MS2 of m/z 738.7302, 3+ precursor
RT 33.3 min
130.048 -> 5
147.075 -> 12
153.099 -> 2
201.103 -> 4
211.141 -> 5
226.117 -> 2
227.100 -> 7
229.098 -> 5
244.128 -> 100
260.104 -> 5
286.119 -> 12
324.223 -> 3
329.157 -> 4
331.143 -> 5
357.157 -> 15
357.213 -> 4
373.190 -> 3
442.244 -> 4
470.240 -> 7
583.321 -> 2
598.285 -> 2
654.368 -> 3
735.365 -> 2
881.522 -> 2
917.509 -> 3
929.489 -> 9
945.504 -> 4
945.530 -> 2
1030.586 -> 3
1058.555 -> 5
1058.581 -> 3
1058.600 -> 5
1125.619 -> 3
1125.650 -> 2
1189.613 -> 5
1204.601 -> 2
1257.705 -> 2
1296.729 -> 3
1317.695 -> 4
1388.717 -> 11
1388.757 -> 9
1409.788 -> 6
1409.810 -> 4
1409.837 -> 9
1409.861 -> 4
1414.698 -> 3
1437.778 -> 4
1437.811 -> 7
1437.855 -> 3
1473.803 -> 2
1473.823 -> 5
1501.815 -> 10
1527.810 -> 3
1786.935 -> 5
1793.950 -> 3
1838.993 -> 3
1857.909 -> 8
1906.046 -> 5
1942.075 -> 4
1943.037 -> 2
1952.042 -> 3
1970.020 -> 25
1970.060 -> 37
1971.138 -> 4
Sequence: KM[+15.9949]RMATPLLMQALPMGALPQ
Match probability: 50%
Other contenders: KMRM[+15.9949]ATPLLMQALPMGALPQ (prob. 45%)
These differ only in where the modification sits.
From protein: HLA class II histocompatibility antigen gamma chain (CD74, P04233); Position in protein: 106-125; Species: Homo sapiens
Fragment annotation, assuming the first: 147.075 y1, 244.128 y2, 357.213 y3, 735.365 b6, 945.504 b8, 1058.581 b9, 1189.613 b10, 1317.695 b11, 1388.717 b12, 1501.815 b13, 1786.935 b16, 1857.909 b17, 929.489 b17++, 130.048 y1-NH3, 226.117 y2-H2O, 227.100 y2-NH3, 1125.619 b10-CH4SO, 1437.811 b13-CH4SO, 1793.950 b17-CH4SO, 917.509 a8, 1030.586 a9, 1473.803 a13, 201.103 PM-CO internal, 211.141 PL internal, 229.098 PM internal, 260.104 MQ internal, 286.119 PMG internal, 324.223 PLL internal, 331.143 MQA internal, 357.157 PMGA internal, 373.190 LMQ internal, 470.240 PMGAL internal, 583.321 PLLMQ internal, 654.368 PLLMQA internal

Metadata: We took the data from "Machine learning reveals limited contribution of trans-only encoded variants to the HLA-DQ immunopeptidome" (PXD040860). Organism(s): Homo sapiens. The sample: run type: fraction series; strain: IHW09023; material: HLA-homozygous B lymphoblastoid cells; medium: RPMI with 15% fetal bovine serum and sodium pyruvate; extract: HLA-DQ-bound peptides (SPVL3 antibody affinity eluate); fraction: RP-HPLC fraction 26. Digestion enzyme: none used. Note that the instrument was TripleTOF 5600.